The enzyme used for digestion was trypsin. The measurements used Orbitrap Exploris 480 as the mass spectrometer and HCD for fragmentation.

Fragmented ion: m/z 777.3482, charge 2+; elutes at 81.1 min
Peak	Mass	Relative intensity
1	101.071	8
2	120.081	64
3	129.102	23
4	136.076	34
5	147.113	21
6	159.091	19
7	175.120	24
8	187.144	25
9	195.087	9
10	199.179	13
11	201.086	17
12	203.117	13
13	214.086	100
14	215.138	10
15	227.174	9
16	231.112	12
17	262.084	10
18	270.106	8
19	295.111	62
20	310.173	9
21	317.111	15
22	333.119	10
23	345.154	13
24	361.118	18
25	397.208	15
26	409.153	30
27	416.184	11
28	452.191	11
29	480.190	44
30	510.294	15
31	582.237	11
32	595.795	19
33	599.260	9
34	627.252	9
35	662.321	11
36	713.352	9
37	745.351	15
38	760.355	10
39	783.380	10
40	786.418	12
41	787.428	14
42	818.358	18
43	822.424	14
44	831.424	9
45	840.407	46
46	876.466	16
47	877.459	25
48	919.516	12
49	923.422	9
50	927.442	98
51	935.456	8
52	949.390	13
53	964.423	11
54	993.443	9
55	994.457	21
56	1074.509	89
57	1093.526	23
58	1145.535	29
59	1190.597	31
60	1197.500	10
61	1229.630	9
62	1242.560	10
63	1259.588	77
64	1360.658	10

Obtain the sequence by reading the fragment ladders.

The precursor sits at m/z 777.3482 with charge 2+, so the neutral mass is 1552.682 Da.

Starting from water plus a proton (19.018), the y series reads from the C-terminus:
y1 147.113: +128.095 = K
y2 310.173: +163.060 = Y
y3 397.208: +87.035 = S
y4 510.294: +113.086 = L/I
y ion 783.380: +273.086 = a stretch that the mass alone does not identify
y ion 840.407: +57.027 = G
y ion 927.442: +87.035 = S
y ion 1074.509: +147.067 = F
y ion 1145.535: +71.026 = A
y ion 1259.588: +114.053 = N
Intact peptide (MH+) less the final y ion: 294.10 = a gap, perhaps F + M(+15.99), or M + Y

Reading from the N-terminal end, the b series starts at a proton (1.007):
b2 295.111: +294.104 = a gap, perhaps F + M(+15.99), or M + Y
b3 409.153: +114.042 = N
b4 480.190: +71.037 = A
b5 627.252: +147.062 = F

These steps get as far as {294.104}NAFSG{273.086}LSYK, leaving the gaps open. Read L as L or I.

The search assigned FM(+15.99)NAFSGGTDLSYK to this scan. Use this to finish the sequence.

The gap of 294.104 is FM(+15.99), calculated 294.104.
The gap of 273.086 is GTD, calculated 273.096.
Its calculated mass is 1552.687 Da, and the precursor gives 1552.682.

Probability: 0.99
Annotated peaks: 927.442 y9; 1074.509 y10; 1259.588 y12; 120.081 immonium F; 295.111 b2; 840.407 y8; 480.190 b4; 136.076 immonium Y; 409.153 b3; 1145.535 y11; 129.102 y1-H2O; 147.113 y1; 510.294 y4; 397.208 y3; 745.351 precursor-CH4SO++; 345.154 b3-CH4SO; 231.112 b2-CH4SO; 262.084 internal M(+15.99)N; 783.380 y7; 1242.560 y12-NH3; 333.119 internal M(+15.99)NA; 599.260 a5; 310.173 y2; 627.252 b5